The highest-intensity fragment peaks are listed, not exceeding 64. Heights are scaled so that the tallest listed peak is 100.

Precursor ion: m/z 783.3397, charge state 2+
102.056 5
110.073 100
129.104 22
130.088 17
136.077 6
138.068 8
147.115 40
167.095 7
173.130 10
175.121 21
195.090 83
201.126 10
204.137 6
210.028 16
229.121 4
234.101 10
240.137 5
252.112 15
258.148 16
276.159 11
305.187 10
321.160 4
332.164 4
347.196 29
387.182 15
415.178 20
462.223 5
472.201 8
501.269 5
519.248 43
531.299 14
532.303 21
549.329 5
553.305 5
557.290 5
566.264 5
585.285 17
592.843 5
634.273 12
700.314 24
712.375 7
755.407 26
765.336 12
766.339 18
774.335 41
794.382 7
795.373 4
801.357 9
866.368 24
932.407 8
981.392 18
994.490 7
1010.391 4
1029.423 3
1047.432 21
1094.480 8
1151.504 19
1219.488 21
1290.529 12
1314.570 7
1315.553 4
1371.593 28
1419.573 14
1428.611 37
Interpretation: HGGYGLDTMDGDAEK (confidence 0.99)
Modified residues: none
Molecular formula: C64H96N18O26S
Intensity explained: 78%
Backbone bonds with an ion: 14 of 14
Measured neutral mass: 1564.665 Da
Stretches of unproven order: none
Identified fragments:
imm(H) 110.073
b2 195.090
y5 519.248
p-H2O^2 774.335
y1 147.115
y14 1428.611
y3 347.196
y13 1371.593
y8 866.368
b7 700.314
y1-H2O 129.104
b10 1047.432
b12 1219.488
b4 415.178
y11 1151.504
y9 981.392
y1-NH3 130.088
b6 585.285
y2-H2O 258.148
a4 387.182
b3 252.112
b14 1419.573
y6 634.273
b13 1290.529
y2 276.159
b3-H2O 234.101
LD-CO internal 201.126
b8 801.357
b9 932.407
y10 1094.480
b5 472.201
y12 1314.570
a2 167.095
imm(Y) 136.077
y4 462.223
a6 557.290
imm(E) 102.056
LD internal 229.121
b10-H2O 1029.423

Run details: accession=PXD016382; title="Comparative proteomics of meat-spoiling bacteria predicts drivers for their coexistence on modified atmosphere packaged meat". Sample details: material: bacterial cells; medium: meat simulation medium; time: exponential growth phase. Protease for the digest: trypsin. Instrument and fragmentation method: Q Exactive HF-X, HCD.